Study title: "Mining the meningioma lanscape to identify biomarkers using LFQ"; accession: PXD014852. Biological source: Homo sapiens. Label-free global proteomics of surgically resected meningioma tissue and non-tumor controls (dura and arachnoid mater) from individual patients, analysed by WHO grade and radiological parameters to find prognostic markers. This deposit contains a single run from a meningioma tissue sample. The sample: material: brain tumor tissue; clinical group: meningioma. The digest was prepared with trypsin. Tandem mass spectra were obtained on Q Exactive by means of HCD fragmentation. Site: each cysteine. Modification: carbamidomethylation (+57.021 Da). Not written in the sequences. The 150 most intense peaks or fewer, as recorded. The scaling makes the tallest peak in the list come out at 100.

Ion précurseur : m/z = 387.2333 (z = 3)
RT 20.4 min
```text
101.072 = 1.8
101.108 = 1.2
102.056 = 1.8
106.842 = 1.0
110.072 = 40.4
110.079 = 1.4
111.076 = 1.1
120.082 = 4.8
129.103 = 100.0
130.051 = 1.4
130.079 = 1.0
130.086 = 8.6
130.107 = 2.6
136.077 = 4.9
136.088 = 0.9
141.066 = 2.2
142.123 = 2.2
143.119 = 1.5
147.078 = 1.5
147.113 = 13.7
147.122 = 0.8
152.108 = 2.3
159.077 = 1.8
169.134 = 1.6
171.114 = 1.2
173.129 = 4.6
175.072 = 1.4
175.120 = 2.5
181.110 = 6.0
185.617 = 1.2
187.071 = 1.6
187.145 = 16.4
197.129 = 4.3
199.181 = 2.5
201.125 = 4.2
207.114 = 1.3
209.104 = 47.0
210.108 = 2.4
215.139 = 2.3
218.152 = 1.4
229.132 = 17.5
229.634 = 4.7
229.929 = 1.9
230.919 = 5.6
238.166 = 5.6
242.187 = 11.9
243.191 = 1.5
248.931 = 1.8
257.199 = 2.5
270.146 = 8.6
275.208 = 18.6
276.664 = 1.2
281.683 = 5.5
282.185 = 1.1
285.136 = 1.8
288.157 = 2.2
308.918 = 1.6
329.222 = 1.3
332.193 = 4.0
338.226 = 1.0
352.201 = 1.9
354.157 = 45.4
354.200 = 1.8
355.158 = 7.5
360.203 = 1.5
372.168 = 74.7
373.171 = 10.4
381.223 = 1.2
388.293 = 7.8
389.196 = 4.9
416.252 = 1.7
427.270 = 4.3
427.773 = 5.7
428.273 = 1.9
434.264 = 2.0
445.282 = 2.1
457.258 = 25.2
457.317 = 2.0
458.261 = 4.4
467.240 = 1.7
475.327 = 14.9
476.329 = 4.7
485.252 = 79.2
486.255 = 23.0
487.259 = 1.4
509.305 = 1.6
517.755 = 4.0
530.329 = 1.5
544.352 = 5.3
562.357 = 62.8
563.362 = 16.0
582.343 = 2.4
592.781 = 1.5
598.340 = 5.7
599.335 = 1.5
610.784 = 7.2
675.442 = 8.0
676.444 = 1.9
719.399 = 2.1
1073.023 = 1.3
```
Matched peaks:
- 147.113: y1 +K
- 275.208: y2 +K
- 475.327: y4 +SL
- 238.166: y4++
- 562.357: y5 +S
- 281.683: y5++
- 675.442: y6 +I
- 338.226: y6++
- 209.104: b2 +HA
- 372.168: b3 +Y
- 485.252: b4 +I
- 598.340: b5 +I
- 129.103: y1-H2O
- 130.086: y1-NH3
- 257.199: y2-H2O
- 457.317: y4-H2O
- 544.352: y5-H2O
- 329.222: y6-H2O++
- 354.157: b3-H2O
- 467.240: b4-H2O
- 181.110: a2
- 457.258: a4
- 147.078: SS-CO internal
- 173.129: IS-CO internal
- 175.072: SS internal
- 201.125: IS internal
- 242.187: LK internal
- 270.146: ISS-H2O internal
- 288.157: ISS internal
- 416.252: SSLK internal
- 101.108: K immonium
- 110.072: H immonium
- 136.077: Y immonium
- 111.076: H immonium isotope
- 210.108: b2 isotope
- 243.191: LK internal isotope
- 282.185: y5++ isotope
- 355.158: b3-H2O isotope
- 373.171: b3 isotope
- 458.261: a4 isotope
- 476.329: y4 isotope
- 486.255: b4 isotope
- 487.259: b4 2nd isotope
- 563.362: y5 isotope
- 676.444: y6 isotope
Leading candidate: HAYIISSLKK
Est. probability: 99%
Mods: none
Molecular formula: C54H90N14O14
Theoretical neutral mass: 1158.6761 Da
Mass error: +1.7 ppm
Intensity explained: 81%
Bonds covered: 7 of 9
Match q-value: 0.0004
Observed mass: 1158.678 Da